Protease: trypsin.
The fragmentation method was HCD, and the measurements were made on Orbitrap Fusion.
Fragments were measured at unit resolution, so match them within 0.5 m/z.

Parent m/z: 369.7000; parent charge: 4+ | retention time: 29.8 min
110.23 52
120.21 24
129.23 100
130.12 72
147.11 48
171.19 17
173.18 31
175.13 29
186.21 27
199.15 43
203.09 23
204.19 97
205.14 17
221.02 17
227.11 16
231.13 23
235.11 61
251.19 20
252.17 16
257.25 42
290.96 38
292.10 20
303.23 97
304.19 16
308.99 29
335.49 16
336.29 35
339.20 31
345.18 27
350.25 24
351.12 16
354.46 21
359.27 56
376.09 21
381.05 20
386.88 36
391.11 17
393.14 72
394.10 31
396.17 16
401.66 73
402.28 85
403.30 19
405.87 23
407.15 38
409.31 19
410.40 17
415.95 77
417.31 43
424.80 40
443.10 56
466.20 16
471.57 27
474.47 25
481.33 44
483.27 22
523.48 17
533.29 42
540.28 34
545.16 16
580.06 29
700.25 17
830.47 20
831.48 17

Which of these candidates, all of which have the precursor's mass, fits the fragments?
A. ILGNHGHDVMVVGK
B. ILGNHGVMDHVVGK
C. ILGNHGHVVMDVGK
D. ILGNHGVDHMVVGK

Choice D, ILGNHGVDHMVVGK. Count of matched b and y ions: 12 for A, 12 for B, 9 for C and 14 for D.

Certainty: secure
Peak labels: 303.23 y3, 204.19 y2, 402.28 y4, 393.14 y7++, 443.10 y8++, 110.23 H immonium, 147.11 y1, 417.31 y12+++, 199.15 a2, 533.29 y5, 540.28 y10++, 403.30 y4 M+1, 227.11 b2